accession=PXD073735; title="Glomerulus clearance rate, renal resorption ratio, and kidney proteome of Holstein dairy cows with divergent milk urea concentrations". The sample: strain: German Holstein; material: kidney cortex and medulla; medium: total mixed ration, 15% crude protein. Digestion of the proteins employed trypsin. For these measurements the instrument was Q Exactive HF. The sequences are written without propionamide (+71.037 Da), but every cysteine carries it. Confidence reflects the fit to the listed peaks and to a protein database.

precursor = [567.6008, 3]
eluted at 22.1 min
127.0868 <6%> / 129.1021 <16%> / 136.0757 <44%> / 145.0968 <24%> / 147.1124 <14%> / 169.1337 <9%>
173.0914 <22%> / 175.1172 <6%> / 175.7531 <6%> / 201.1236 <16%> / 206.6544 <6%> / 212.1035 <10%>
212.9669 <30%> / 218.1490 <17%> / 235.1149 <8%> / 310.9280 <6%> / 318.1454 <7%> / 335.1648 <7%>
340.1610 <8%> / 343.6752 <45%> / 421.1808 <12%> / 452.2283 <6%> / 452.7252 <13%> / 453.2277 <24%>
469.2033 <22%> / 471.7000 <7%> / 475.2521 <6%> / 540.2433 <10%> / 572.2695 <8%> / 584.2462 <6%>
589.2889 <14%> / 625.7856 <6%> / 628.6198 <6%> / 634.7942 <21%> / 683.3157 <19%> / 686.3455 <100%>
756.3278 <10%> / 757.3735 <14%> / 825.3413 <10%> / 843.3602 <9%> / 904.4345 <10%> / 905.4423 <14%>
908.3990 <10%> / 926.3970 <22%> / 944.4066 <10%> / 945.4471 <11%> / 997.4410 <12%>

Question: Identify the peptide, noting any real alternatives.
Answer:
* ATYPHADSTAPNQEAK (99%)

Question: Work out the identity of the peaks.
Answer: y1-18 at 129.10, Imm-Y at 136.08, a2 at 145.10, y1 at 147.11, b2 at 173.09, y2-17 at 201.12, int(PN) at 212.10, y2 at 218.15, b3-18 at 318.15, y6-17^2 at 335.16, int(PNQ) at 340.16, y6^2 at 343.68, int(PHAD) at 421.18, int(PNQE) at 469.20, y4 at 475.25, y5-17 at 572.27, y5 at 589.29, y12-18^2 at 625.79, y12^2 at 634.79, y13^2 at 683.32, y6 at 686.35, b7 at 756.33, y7 at 757.37, b8-18 at 825.34, b8 at 843.36, b9-18 at 926.40, b9 at 944.41, b10-18 at 997.44

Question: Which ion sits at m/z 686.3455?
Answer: m/z 686.3455 is labelled y6, which refers to the last 6 residues (PNQEAK), charge 1+.